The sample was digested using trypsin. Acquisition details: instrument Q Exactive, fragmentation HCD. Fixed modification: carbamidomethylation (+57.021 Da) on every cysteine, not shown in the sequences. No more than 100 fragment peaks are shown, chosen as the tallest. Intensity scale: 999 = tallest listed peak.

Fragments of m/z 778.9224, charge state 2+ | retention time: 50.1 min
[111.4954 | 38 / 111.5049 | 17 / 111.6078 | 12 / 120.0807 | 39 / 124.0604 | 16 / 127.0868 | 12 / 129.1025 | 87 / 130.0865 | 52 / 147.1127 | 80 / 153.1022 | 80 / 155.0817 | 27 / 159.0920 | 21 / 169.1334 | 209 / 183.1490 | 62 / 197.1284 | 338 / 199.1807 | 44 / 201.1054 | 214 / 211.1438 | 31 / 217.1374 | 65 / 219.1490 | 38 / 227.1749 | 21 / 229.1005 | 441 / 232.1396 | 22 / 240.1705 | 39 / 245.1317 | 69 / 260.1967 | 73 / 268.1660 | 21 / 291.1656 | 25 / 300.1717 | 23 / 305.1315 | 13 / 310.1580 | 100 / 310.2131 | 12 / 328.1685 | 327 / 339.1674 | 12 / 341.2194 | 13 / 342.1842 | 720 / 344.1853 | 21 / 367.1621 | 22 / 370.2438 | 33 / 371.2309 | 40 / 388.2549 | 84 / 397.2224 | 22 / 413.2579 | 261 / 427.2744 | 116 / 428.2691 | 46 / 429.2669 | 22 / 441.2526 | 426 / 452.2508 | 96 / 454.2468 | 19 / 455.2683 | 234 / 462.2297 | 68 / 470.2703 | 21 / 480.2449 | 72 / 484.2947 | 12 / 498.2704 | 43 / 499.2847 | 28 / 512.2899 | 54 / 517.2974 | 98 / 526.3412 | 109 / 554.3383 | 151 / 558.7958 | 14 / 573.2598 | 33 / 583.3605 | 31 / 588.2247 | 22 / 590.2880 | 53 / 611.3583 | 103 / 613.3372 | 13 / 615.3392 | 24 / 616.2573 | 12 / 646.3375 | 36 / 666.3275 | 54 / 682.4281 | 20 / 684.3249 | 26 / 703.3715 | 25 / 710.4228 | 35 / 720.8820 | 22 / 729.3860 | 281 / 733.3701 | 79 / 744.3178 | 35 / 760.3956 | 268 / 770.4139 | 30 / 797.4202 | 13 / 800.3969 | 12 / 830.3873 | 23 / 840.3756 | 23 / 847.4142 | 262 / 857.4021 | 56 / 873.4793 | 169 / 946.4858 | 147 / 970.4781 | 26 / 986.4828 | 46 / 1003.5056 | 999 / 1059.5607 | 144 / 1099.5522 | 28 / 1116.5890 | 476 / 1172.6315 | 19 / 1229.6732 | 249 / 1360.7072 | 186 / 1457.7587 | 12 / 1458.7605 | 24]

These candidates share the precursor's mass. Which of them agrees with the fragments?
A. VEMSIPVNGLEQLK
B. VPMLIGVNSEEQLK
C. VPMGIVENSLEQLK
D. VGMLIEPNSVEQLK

B, namely VPMLIGVNSEEQLK. b and y ions matched: 7 for A, 22 for B, 14 for C and 6 for D.

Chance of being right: 99%
Fragment matches:
147.11,y1+
260.20,y2+
388.25,y3+
517.30,y4+
646.34,y5+
733.37,y6+
847.41,y7+
946.49,y8+
1003.51,y9+
1116.59,y10+
558.80,y10++
1229.67,y11+
615.34,y11++
1360.71,y12+
1457.76,y13+
729.39,y13++
197.13,b2+
328.17,b3+
441.25,b4+
554.34,b5+
611.36,b6+
710.42,b7+
129.10,y1-H2O+
130.09,y1-NH3+
370.24,y3-H2O+
371.23,y3-NH3+
499.28,y4-H2O+
830.39,y7-NH3+
986.48,y9-NH3+
1099.55,y10-NH3+
310.16,b3-H2O+
169.13,a2+
300.17,a3+
413.26,a4+
526.34,a5+
583.36,a6+
682.43,a7+
770.41,precursor-NH3++
199.18,LI-CO internal
201.11,PM-CO internal
217.14,ML-CO internal
227.17,LI internal
229.10,PM internal
245.13,ML internal
342.18,PML internal
455.27,PMLI internal
512.29,PMLIG internal
Probably co-isolated: ETGPIWIGIQGNSGK (2+, m/z 778.91): y3+ 291.17, y5+ 462.23, y6+ 590.29, y7+ 703.37, y8+ 760.40, b7+ 797.42, y9+ 873.48, y10+ 1059.56